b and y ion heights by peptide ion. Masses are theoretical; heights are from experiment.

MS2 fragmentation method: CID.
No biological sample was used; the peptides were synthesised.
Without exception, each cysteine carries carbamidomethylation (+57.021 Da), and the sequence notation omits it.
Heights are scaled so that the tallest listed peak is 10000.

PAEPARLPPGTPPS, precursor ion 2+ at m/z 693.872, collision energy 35
401.203 [10000][y4] 986.542 [5747][b10] 1089.605 [5425][y11] 1087.589 [3511][b11] 298.140 [2234][b3]
545.306 [2234][y11++] 300.155 [2128][y3] 466.230 [1064][b5] 652.330 [1064][y7] 735.415 [958][b7]
921.515 [958][y9] 592.825 [638][b12++] 609.828 [638][y12++] 622.331 [532][b6] 395.193 [425][b4]
458.225 [319][y5] 555.277 [319][y6] 641.351 [319][b13++] 645.346 [319][y13++] 765.414 [319][y8]
832.468 [319][b8] 544.298 [213][b11++] 992.552 [213][y10] 1218.648 [213][y12] 203.103 [106][y2]
465.264 [106][b9++]

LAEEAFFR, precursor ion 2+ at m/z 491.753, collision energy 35
798.378 [10000][y6] 469.256 [5098][y3] 669.336 [5000][y5] 540.293 [4600][y4] 185.128 [3999][b2]
322.187 [3999][y2] 399.693 [2200][y6++] 869.415 [2000][y7] 443.214 [1899][b4] 514.251 [1801][b5]
314.171 [1400][b3] 661.319 [900][b6] 175.119 [600][y1] 808.388 [600][b7] 435.211 [400][y7++]

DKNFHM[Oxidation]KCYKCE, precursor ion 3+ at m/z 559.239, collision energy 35
716.794 [10000][y10++] 684.813 [4888][b10++] 517.709 [3332][y7++] 539.234 [2222][b8++] 659.773 [2222][y9++]
586.238 [1778][y8++] 642.299 [1778][b5] 308.091 [1333][y2] 505.241 [1333][b4] 620.766 [1333][b9++]
759.280 [1333][y5] 764.828 [1333][b11++] 444.191 [889][y6++] 459.219 [889][b7++] 599.249 [889][y4]
244.129 [667][b2] 436.186 [667][y3] 380.144 [445][y5++] 395.171 [445][b6++] 789.335 [445][b6]
321.653 [222][b5++] 887.375 [222][y6]

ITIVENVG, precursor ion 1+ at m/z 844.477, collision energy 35
769.445 [10000][b7] 670.377 [1400][b6] 556.334 [500][b5] 427.292 [300][b4] 517.262 [300][y5]
418.193 [200][y4] 630.346 [200][y6]

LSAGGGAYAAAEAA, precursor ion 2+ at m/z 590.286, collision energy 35
1019.479 [10000][b12] 503.246 [3077][y6] 677.325 [3077][b8] 748.362 [3077][b9] 819.400 [3077][b10]
432.209 [2308][y5] 666.309 [2308][y7] 361.172 [1539][y4] 514.262 [1539][b7]

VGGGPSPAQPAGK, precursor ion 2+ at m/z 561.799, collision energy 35
372.224 [10000][y4] 751.373 [6299][b9] 668.373 [6099][y7] 552.278 [5098][b7] 852.457 [3701][y9]
426.732 [3301][y9++] 512.265 [2800][y12++] 483.754 [2600][y11++] 455.225 [2000][b6] 500.283 [1000][y5]
919.463 [1000][b11] 271.140 [800][b4] 623.315 [800][b8] 204.134 [700][y2] 755.405 [600][y8]
976.485 [500][b12] 909.479 [400][y10] 275.171 [300][y3] 571.320 [300][y6] 966.500 [300][y11]
1023.522 [300][y12] 334.690 [200][y7++] 378.206 [200][y8++] 848.426 [200][b10] 214.119 [100][b3]
368.193 [100][b5]

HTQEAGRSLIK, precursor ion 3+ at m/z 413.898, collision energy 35
547.291 [10000][b10++] 501.291 [5093][y9++] 551.814 [5093][y10++] 372.740 [3396][y7++] 490.749 [3020][b9++]
147.113 [2452][y1] 373.281 [2452][y3] 130.602 [2075][y2++] 434.207 [1698][b8++] 496.215 [1321][b4]
239.114 [755][b2] 120.061 [378][b2++] 248.611 [378][b4++] 260.197 [378][y2] 284.130 [378][b5++]
390.691 [189][b7++]

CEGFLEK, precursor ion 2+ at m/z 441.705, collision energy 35
593.329 [10000][y5] 290.081 [2388][b2] 389.239 [1791][y3] 276.155 [1045][y2] 736.297 [895][b6]
147.113 [746][y1] 536.308 [746][y4] 722.372 [746][y6] 347.102 [448][b3] 494.170 [448][b4]
607.254 [298][b5]

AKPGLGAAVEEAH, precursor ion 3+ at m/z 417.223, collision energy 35
485.199 [10000][y4] 525.764 [8599][y11++] 584.267 [5000][y5] 292.637 [4399][y5++] 467.298 [2800][b5]
200.139 [2700][b2] 666.393 [2600][b8] 333.700 [2400][b8++] 383.235 [2400][b9++] 328.156 [1899][y6++]
595.356 [1899][b7] 356.156 [1600][y3] 655.305 [1500][y6] 298.182 [900][b7++] 512.277 [800][b11++]
227.114 [600][y2] 234.152 [600][b5++] 447.756 [600][b10++] 243.103 [500][y4++] 363.674 [500][y7++]
392.185 [500][y8++] 524.319 [500][b6] 448.727 [400][y9++] 589.812 [400][y12++] 765.462 [400][b9]
156.077 [300][y1] 297.192 [100][b3] 354.214 [100][b4] 477.238 [100][y10++] 547.796 [100][b12++]

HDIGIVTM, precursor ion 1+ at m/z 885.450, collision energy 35
635.351 [10000][b6] 536.283 [4700][b5] 736.399 [4399][b7] 633.364 [1200][y6] 423.199 [1000][b4]
366.177 [700][b3] 253.093 [200][b2] 748.391 [200][y7] 520.280 [100][y5]

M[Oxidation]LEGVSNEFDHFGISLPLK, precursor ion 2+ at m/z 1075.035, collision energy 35
880.454 [10000][y16++] 1011.599 [9800][y9] 1603.812 [8599][y14] 1792.821 [7998][b16] 357.250 [7500][y3]
944.976 [6299][y17++] 1592.705 [6001][b14] 727.471 [5601][y7] 1273.694 [5000][y11] 874.540 [4900][y8]
1126.625 [4299][y10] 557.366 [4199][y5] 1422.599 [3401][b12] 1516.779 [3201][y13] 1402.737 [2800][y12]
1679.737 [2700][b15] 470.334 [2000][y4] 1001.518 [2000][y18++] 1138.472 [2000][b10] 1759.901 [1899][y16]
802.409 [1801][y14++] 1275.531 [1801][b11] 876.377 [1600][b8] 670.450 [1100][y6] 390.169 [1000][b3]
546.259 [1000][b5] 447.191 [800][b4] 758.893 [800][y13++] 1023.445 [800][b9] 840.372 [700][b15++]
1479.621 [700][b13] 637.351 [500][y11++] 1888.944 [500][y17] 633.291 [400][b6] 711.803 [400][b12++]
740.314 [400][b13++] 747.334 [400][b7] 1702.880 [400][y15] 1889.874 [400][b17] 701.872 [300][y12++]
896.914 [300][b16++] 506.303 [200][y9++] 563.816 [200][y10++] 638.269 [100][b11++]

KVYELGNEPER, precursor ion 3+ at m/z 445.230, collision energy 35
401.214 [10000][y3] 467.237 [6899][b8++] 633.361 [2900][b5] 402.716 [2800][b7++] 520.277 [2700][b4]
201.111 [2000][y3++] 530.257 [1899][y4] 690.382 [1899][b6] 322.654 [1300][y5++] 345.695 [1300][b6++]
304.162 [1200][y2] 317.184 [800][b5++] 351.164 [800][y6++] 391.234 [800][b3] 175.119 [700][y1]
644.300 [700][y5] 804.425 [700][b7] 407.706 [600][y7++] 603.293 [600][y10++] 933.468 [600][b8]
701.321 [500][y6] 228.171 [400][b2] 553.759 [400][y9++] 472.228 [200][y8++] 580.285 [200][b10++]
265.632 [100][y4++]